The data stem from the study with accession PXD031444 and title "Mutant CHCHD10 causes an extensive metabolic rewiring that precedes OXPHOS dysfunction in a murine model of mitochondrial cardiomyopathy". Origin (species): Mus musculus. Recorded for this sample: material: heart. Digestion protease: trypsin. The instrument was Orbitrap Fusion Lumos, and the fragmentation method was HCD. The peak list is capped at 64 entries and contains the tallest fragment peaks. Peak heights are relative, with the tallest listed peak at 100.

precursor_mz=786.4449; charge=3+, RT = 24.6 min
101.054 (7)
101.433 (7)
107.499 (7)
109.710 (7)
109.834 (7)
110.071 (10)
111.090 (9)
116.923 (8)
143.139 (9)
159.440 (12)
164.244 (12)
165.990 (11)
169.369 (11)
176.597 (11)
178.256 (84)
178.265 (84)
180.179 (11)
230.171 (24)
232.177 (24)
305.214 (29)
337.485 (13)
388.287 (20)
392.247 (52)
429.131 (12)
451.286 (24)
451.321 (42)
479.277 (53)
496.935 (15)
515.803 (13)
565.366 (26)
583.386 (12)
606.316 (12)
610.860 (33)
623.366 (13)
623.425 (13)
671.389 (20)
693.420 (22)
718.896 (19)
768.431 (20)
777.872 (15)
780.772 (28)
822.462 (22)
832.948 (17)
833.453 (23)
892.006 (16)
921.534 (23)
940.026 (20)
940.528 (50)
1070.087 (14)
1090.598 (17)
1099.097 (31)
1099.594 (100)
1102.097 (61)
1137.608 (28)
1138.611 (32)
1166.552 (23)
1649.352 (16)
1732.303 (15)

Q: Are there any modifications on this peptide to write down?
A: Reportable modification: yes; a TMTpro tag on the N-terminus, a TMTpro tag on K5 and a TMTpro tag on K13.

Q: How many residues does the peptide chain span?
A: Its length is 13 residues.

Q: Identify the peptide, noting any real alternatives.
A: (+304.21)-SSPPK(+304.21)DSEVEQNK(+304.21) 99%

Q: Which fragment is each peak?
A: {"305.214": "tag ion", "392.247": "b1", "451.286": "a2", "451.321": "y1", "479.277": "b2", "565.366": "y2", "610.860": "b6²⁺", "693.420": "y3", "718.896": "b8²⁺", "768.431": "b9²⁺", "780.772": "prec-NH3³⁺", "822.462": "y4", "832.948": "b10²⁺", "833.453": "b10²⁺ iso1", "921.534": "y5", "940.026": "y11²⁺", "1137.608": "y7", "1138.611": "y7 iso1"}

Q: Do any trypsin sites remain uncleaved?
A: Number missed: 1, directly after K5.

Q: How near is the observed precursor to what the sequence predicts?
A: The calculated m/z comes out at 786.4425, for an error of +3.1 ppm.

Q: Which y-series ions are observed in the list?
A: y1, y2, y3, y4, y5, y7 and y11.